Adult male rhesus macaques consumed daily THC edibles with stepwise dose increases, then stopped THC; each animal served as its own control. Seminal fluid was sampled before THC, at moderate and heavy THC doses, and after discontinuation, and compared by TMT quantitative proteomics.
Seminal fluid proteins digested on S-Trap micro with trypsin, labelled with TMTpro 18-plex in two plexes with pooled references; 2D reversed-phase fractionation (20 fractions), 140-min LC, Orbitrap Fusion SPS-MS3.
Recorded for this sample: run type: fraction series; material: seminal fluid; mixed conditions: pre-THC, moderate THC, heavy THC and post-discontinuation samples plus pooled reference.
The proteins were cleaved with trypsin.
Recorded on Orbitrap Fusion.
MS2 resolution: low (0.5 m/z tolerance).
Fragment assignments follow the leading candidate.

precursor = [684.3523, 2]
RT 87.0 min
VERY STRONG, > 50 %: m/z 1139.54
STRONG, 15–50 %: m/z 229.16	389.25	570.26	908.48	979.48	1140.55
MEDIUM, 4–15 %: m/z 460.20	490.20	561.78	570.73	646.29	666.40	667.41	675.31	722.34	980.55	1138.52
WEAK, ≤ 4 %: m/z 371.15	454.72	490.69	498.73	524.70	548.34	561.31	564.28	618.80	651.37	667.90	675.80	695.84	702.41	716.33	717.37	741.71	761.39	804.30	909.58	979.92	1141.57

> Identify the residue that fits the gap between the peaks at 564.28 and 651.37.
The gap is 87.09, which matches serine (S), residue mass 87.03.

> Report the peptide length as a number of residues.
It has 10 residues.

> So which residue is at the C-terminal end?
The residue is leucine or isoleucine (L/I).

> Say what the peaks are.
y_2 229.16
y_3-H2O 371.15
y_3 389.25
y_4 460.20
b_3 564.28
y_5 646.29
b_4 651.37
p-H2O 2+ 675.31
y_6 717.37
b_5 722.34
y_7 804.30
b_6 908.48
b_6 isotope 909.58
b_7 979.48
b_8 1139.54
b_8 isotope 1140.55

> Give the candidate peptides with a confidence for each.
[TMTpro]-STASAWAC[Carbamidomethyl]PL [99%]

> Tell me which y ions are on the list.
y2, y3, y4, y5, y6 and y7.

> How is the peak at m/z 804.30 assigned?
m/z: 804.30 | Ion: y_7 | Description: the last 7 residues (SAWACPL), charge 1+

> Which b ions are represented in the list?
b3, b4, b5, b6, b7 and b8.

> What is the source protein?
Gamma-glutamyltransferase 6 (GGT6, F6U6A4), residues 399 to 408 (other genes whose proteins hold it: 1).